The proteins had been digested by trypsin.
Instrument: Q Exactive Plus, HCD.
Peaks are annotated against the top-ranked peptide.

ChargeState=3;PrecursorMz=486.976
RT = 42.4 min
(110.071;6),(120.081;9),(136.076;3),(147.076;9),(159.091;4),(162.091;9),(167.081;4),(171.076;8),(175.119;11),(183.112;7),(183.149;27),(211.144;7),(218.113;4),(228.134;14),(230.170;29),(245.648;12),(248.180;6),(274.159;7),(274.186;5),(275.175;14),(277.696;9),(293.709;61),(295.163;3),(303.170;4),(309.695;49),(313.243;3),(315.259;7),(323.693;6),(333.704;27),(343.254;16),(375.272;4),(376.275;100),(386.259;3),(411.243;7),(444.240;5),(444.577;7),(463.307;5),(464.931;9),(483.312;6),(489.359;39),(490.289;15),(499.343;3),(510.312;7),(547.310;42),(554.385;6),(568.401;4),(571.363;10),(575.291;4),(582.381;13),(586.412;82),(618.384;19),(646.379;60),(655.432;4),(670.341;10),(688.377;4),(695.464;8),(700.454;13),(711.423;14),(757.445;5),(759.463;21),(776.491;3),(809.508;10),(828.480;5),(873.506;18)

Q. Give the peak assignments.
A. y(1) 376.275; y(2) 489.359; y(3) 586.412; y(3)++ 293.709; y(4) 700.454; b(1) 343.254; b(2) 490.289; b(3) 547.310; b(4) 646.379; b(5) 759.463; b(6) 873.506; y(3)-H2O 568.401; b(3)-CH4SO 483.312; b(4)-CH4SO 582.381; b(5)-CH4SO 695.464; b(6)-CH4SO 809.508; a(1) 315.259; a(4) 618.384; PI-CO internal 183.149; PI internal 211.144; LN internal 228.134; cleaved tag 230.170

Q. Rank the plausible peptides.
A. [TMT6plex]-IM[Oxidation]GVLNPIK[TMT6plex]
Posterior probability: 99%